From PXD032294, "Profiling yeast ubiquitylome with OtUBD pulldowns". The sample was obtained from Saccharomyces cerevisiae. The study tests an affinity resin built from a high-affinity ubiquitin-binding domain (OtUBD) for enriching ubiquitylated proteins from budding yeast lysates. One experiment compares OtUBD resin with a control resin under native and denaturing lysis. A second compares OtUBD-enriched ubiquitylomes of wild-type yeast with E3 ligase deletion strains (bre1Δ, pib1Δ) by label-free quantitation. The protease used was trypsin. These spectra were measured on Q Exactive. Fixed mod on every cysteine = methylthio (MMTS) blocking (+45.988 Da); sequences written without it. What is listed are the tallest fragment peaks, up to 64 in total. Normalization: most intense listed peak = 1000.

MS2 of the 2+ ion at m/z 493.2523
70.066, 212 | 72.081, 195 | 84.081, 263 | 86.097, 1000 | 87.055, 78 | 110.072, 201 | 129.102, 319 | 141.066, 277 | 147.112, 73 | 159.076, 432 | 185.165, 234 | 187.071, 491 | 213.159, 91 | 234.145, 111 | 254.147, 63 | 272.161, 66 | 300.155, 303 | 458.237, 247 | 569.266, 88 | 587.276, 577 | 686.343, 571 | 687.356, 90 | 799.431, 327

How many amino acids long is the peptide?
9 amino acid residues.

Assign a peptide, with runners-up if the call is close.
* GELVESHSK, high, 99%

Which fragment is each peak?
72.081 (immonium V); 84.081 (immonium K-NH3); 86.097 (immonium L/I); 110.072 (immonium H); 129.102 (y1-H2O); 147.112 (y1); 159.076 (a2); 185.165 (internal LV-CO); 187.071 (b2); 213.159 (internal LV); 234.145 (y2); 272.161 (a3); 300.155 (b3); 458.237 (y4); 569.266 (y5-H2O); 587.276 (y5); 686.343 (y6); 799.431 (y7)